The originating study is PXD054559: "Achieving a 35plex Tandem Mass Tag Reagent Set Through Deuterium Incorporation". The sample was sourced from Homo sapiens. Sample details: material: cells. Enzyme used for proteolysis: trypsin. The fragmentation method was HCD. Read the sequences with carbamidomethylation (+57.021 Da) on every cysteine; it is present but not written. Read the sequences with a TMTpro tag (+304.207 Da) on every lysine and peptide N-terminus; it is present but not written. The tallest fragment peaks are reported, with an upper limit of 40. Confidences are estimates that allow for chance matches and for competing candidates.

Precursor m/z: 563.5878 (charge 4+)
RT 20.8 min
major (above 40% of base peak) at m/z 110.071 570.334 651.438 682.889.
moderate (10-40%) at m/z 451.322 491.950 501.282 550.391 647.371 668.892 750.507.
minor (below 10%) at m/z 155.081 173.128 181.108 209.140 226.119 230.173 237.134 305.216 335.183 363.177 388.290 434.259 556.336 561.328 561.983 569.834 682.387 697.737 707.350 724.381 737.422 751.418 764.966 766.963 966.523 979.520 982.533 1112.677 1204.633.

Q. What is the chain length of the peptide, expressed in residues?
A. 13 residues.

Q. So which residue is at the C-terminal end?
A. K (lysine).

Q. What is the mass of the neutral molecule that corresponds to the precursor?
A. The calculation (m/z − 1.00728) × 4 returns 2250.322 Da.

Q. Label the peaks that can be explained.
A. imm(H) = 110.071, int PG = 155.081, int HV-CO = 209.140, int PGA = 226.119, int HV = 237.134, cleaved tag = 305.216, int PGAH = 363.177, b1+ = 434.259, y1+ = 451.322, b9+++ = 501.282, y2+ = 550.391, b5-H2O++ = 561.328, b5++ = 570.334, b7++ = 647.371, y3+ = 651.438, b8++ = 682.889, b4+ = 707.350, y4+ = 750.507, b9++ = 751.418, y8+ = 1112.677

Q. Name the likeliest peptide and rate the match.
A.
- EESGKPGAHVTVK, 99%

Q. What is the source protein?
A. Heterogeneous nuclear ribonucleoproteins A2/B1 (HNRNPA2B1, P22626), residues 100 to 112.